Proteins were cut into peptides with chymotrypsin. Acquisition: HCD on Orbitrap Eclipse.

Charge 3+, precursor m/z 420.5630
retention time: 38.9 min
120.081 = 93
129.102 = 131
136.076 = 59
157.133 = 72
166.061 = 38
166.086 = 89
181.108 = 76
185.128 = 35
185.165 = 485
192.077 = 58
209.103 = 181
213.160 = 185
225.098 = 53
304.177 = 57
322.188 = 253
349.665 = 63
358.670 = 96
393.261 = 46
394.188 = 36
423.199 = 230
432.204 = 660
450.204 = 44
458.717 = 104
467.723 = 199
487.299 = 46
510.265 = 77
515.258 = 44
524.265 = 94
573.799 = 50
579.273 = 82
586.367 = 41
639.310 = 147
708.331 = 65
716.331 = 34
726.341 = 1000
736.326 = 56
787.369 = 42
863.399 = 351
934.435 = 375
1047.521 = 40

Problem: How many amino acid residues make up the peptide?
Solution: 11 amino acid residues.

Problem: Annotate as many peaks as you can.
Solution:
166.086	y1
510.265	y4
639.310	y5
726.341	y6
863.399	y7
432.204	y7^2+
934.435	y8
467.723	y8^2+
1047.521	y9
524.265	y9^2+
573.799	y10^2+
213.160	b2
708.331	y6-H2O
423.199	y7-H2O^2+
458.717	y8-H2O^2+
515.258	y9-H2O^2+
185.165	a2
157.133	internal LA-CO
181.108	internal AH-CO
185.128	internal LA
209.103	internal AH
225.098	internal HS
322.188	internal LAH
120.081	Imm-F

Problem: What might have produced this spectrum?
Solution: IVLAHSERTSF
Estimated probability: 0.99

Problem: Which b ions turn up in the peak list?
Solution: b2.